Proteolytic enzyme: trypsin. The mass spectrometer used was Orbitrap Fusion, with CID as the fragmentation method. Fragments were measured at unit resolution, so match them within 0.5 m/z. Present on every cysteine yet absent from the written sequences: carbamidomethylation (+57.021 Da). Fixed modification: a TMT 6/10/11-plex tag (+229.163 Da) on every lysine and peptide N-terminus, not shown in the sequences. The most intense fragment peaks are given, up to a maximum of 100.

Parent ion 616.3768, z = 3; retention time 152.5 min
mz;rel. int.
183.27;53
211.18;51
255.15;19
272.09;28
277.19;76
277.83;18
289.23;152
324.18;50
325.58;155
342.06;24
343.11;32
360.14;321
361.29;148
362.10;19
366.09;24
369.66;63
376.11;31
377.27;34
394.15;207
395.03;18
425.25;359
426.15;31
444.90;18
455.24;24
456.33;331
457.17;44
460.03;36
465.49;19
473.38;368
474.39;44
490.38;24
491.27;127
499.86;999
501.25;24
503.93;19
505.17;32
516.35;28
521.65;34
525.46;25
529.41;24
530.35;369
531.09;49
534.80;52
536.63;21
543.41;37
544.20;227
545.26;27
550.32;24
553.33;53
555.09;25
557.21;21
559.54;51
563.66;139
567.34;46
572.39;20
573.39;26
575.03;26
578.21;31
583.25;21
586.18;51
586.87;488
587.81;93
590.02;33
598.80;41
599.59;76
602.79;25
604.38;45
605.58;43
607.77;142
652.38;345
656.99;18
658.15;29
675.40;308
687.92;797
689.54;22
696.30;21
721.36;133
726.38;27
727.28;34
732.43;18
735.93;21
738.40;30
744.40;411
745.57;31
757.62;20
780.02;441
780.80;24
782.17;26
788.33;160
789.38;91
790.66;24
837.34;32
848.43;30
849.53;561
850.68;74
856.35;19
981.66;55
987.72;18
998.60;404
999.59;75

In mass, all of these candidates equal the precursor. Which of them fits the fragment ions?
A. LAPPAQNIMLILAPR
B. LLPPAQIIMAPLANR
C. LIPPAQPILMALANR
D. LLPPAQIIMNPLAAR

Answer: C
Count the b and y ions that match: 4 for A, 13 for B, 17 for C and 10 for D.

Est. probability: 99%
Peak identities: 289.23: y2 | 360.14: y3 | 473.38: y4 | 544.20: y5 | 675.40: y6 | 788.33: y7 | 998.60: y9 | 499.86: y9(2+) | 563.66: y10(2+) | 456.33: b2 | 553.33: b3 | 721.36: b5 | 849.53: b6 | 530.35: b8(2+) | 586.87: b9(2+) | 652.38: b10(2+) | 687.92: b11(2+) | 744.40: b12(2+) | 780.02: b13(2+) | 491.27: y9-NH3(2+) or y9-H2O(2+) | 457.17: b2 13C | 474.39: y4 13C | 545.26: y5 13C | 789.38: y7 13C | 850.68: b6 13C | 999.59: y9 13C